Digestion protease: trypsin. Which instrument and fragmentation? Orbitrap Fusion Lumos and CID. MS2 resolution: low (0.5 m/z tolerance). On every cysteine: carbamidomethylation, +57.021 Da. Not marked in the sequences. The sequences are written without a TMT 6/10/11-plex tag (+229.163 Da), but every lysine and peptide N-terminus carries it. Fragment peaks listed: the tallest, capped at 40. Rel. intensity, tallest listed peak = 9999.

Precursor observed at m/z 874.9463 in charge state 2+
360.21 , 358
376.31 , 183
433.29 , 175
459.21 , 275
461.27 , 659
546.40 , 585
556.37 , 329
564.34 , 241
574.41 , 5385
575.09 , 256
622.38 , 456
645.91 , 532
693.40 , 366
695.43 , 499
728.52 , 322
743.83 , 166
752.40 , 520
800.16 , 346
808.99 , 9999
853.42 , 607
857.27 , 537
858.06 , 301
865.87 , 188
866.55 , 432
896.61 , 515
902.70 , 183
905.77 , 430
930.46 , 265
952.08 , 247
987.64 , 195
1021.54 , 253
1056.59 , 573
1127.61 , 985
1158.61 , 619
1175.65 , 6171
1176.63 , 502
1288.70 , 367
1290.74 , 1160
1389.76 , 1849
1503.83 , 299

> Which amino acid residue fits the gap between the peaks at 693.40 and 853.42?
The difference is 160.02, which corresponds to cysteine (C) with carbamidomethylation, residue mass 160.03.

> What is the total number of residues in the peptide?
Peptide length = 15 residues.

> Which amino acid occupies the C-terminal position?
N, that is, asparagine.

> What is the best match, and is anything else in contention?
GSSLPGPACAYVNLN (confidence 99%)

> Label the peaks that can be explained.
1175.65 y11
574.41 b4
1389.76 b12
1290.74 b11
1127.61 b10
461.27 b3
1158.61 y11-NH3
853.42 y7
546.40 a4
1056.59 b9
896.61 b8
1176.63 y11 M+1
622.38 y5
1288.70 y12
693.40 y6
360.21 y3
556.37 b4-H2O
728.52 b6
1503.83 b13
459.21 y4
1021.54 y9
433.29 a3

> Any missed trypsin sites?
No missed sites.

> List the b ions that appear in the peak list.
b3, b4, b6, b8, b9, b10, b11, b12 and b13.

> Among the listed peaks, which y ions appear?
y3, y4, y5, y6, y7, y9, y11 and y12.

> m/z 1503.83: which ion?
For m/z 1503.83, the assignment is b13: the first 13 residues (GSSLPGPACAYVN), charge 1+.